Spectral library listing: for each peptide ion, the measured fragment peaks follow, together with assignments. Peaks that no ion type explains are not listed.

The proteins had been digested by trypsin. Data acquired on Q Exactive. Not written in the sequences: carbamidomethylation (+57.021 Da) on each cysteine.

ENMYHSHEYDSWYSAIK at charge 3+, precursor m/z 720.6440
1) 159.092	953 "W immonium"
2) 225.098	459 "int HS"
3) 226.083	751 "b2-H2O"
4) 244.093	772 "b2"
5) 260.197	460 "y2"
6) 301.130	295 "int YH"
7) 357.122	296 "b3-H2O"
8) 418.266	722 "y4"
9) 441.173	345 "b7-H2O²⁺"
10) 581.331	782 "y5"
11) 744.277	298 "b6-H2O"
12) 767.408	445 "y6"
13) 854.443	928 "y7"
14) 881.339	525 "b7-H2O"
15) 969.469	1000 "y8"
16) 1010.383	725 "b8-H2O"
17) 1132.538	965 "y9"
18) 1261.574	727 "y10"
19) 1288.469	586 "b10-H2O"
20) 1393.512	447 "b11"
21) 1485.659	339 "y12"
Est. probability: 0.99

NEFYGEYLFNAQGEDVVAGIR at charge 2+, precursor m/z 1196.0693
1) 120.081	555 "F immonium"
2) 136.075	536 "Y immonium"
3) 175.119	433 "y1"
4) 216.099	197 "a2"
5) 226.083	75 "b2-H2O"
6) 244.094	866 "b2"
7) 333.155	107 "int FNA"
8) 345.226	170 "y3"
9) 350.134	390 "int YGE"
10) 373.149	155 "b3-H2O"
11) 391.159	641 "b3"
12) 416.262	199 "y4"
13) 554.221	97 "b4"
14) 594.215	108 "b5-NH3"
15) 614.398	406 "y6"
16) 729.430	193 "y7"
17) 915.481	354 "y9"
18) 1026.507	154 "y10-NH3"
19) 1114.579	217 "y11"
20) 1228.622	263 "y12"
21) 1375.672	1000 "y13"
Est. probability: 0.99

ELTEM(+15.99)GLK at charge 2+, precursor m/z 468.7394
1) 129.103	771 "y1-H2O"
2) 130.086	288 "y1-NH3"
3) 147.113	687 "y1"
4) 215.139	1000 "a2"
5) 260.195	143 "y2"
6) 317.219	443 "y3"
7) 400.256	194 "y4-CH4SO"
8) 529.295	293 "y5-CH4SO"
9) 593.296	302 "y5"
10) 630.347	982 "y6-CH4SO"
11) 694.335	333 "y6"
Est. probability: 0.99

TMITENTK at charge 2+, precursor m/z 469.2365
1) 104.053	101 "M immonium"
2) 129.102	355 "y1-H2O"
3) 130.086	154 "y1-NH3"
4) 147.112	224 "y1"
5) 198.087	49 "int NT-H2O"
6) 205.100	1000 "a2"
7) 216.097	161 "int NT"
8) 231.097	68 "int TE"
9) 233.095	199 "b2"
10) 244.092	40 "int EN"
11) 248.158	161 "y2"
12) 327.129	79 "int TEN-H2O"
13) 344.190	52 "y3-H2O"
14) 345.137	62 "int TEN"
15) 345.176	44 "y3-NH3"
16) 362.201	245 "y3"
17) 446.187	85 "int TENT"
18) 474.220	50 "y4-NH3"
19) 491.243	168 "y4"
20) 592.290	651 "y5"
21) 687.365	69 "y6-H2O"
22) 705.370	399 "y6"
Est. probability: 0.99

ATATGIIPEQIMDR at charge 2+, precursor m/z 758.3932
1) 145.097	66 "a2"
2) 155.082	129 "b2-H2O"
3) 173.092	109 "b2"
4) 175.118	379 "y1"
5) 212.103	47 "int ATG-H2O"
6) 226.118	119 "b3-H2O"
7) 230.113	35 "int ATG"
8) 272.161	70 "int TGI"
9) 343.196	32 "int ATGI"
10) 355.160	100 "int PEQ"
11) 384.187	81 "b5-H2O"
12) 402.198	31 "b5"
13) 468.243	40 "int IPEQ"
14) 497.270	87 "b6-H2O"
15) 662.323	101 "y5"
16) 888.424	1000 "y7"
17) 1001.502	376 "y8"
18) 1171.604	181 "y10"
19) 1272.665	38 "y11"
Est. probability: 0.99